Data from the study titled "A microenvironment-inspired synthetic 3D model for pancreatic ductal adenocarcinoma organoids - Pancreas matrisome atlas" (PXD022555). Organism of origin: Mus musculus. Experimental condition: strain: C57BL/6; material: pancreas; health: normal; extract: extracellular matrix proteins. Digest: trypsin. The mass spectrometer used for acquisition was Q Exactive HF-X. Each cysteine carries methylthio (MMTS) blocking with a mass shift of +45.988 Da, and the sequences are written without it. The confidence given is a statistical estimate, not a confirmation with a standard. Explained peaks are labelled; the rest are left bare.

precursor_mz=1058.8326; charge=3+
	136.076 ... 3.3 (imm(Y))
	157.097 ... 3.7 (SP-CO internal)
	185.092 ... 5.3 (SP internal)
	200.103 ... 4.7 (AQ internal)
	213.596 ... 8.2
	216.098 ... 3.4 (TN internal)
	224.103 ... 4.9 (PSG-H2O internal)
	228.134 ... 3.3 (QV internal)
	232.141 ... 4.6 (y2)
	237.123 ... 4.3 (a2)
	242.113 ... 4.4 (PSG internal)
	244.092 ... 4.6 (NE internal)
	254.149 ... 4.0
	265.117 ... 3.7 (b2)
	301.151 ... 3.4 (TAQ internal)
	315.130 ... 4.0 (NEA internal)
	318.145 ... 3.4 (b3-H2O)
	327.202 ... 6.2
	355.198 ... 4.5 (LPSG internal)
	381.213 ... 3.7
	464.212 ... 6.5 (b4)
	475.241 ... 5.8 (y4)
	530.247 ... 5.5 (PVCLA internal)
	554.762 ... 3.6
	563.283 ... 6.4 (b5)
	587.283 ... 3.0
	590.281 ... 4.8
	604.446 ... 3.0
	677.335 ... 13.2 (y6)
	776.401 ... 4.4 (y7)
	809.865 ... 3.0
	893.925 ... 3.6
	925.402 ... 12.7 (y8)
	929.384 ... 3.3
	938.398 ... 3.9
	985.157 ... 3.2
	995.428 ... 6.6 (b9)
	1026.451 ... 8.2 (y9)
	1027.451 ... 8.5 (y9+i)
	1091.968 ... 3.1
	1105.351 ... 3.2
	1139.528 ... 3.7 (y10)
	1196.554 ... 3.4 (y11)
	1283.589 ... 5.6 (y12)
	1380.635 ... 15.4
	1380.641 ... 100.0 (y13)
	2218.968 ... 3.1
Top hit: YTAQVSPVCLASTNEALPSGLTCVTTGWGR (fairly high, 90%)
Calculated monoisotopic mass: 3173.4654 Da; Explained intensity: 77%; Cleavages seen: 14 of 29; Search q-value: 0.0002; Precursor neutral mass: 3173.476 Da; Order taken from the database: Y1-T2, A3-Q4, S6-C9, L10-L17, G27-W28, G29-R30